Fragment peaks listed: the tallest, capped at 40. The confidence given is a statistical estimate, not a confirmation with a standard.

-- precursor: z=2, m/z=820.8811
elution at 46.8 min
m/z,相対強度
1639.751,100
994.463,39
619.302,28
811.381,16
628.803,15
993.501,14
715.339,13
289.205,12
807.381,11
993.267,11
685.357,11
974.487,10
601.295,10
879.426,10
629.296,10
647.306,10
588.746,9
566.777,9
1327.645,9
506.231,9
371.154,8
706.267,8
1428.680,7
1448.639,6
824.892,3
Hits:
1. YTC(cam)IIIDDDEIDR - 60%
2. none of these - 40%
Measured neutral mass: 1639.748 Da
Peak assignments: y5+ (647.306); b7+ (879.426); b8+ (994.463); y5-H2O+ (629.296); b12-H2O+ (1448.639)

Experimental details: The sample material stems from Flavobacterium johnsoniae. The study asks what the TamA-like lipoprotein TamL does in the Bacteroidota Flavobacterium johnsoniae, using an IPTG-controlled TamL depletion strain. Cells were grown with IPTG (TamL expressed) or without it (TamL depleted), and outer membrane fractions and outer membrane vesicles were compared by label-free proteomics, with lipidomics and pull-downs as further analyses. Recorded for this sample: medium: CYE medium. Digestion enzyme: trypsin. The instrument was timsTOF Pro.